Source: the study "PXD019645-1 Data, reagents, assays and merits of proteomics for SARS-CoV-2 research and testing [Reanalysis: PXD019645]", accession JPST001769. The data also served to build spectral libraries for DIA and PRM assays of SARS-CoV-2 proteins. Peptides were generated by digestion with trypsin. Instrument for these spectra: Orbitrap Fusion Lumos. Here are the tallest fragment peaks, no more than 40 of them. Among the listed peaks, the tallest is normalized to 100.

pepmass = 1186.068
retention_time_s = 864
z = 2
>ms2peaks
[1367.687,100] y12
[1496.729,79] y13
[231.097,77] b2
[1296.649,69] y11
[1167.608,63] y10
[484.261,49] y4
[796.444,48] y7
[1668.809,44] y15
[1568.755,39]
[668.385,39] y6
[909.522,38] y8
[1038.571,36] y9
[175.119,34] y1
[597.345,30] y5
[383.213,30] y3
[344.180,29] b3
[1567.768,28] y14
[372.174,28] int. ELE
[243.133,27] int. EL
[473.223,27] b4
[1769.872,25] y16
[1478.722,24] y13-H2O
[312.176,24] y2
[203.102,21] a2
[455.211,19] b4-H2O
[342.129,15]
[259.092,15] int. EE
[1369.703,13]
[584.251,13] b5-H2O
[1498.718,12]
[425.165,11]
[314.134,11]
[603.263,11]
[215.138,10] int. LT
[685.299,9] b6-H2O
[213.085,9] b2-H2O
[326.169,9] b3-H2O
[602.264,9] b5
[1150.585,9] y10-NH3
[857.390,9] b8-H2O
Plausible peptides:
#1 TELEETTAEAEEEIQALTAHR, probability 99%
Formula: C98H159N27O41
Backbone bonds with an ion: 19 of 20
Precursor neutral mass: 2370.121 Da
Stretches of unproven order: T1-E2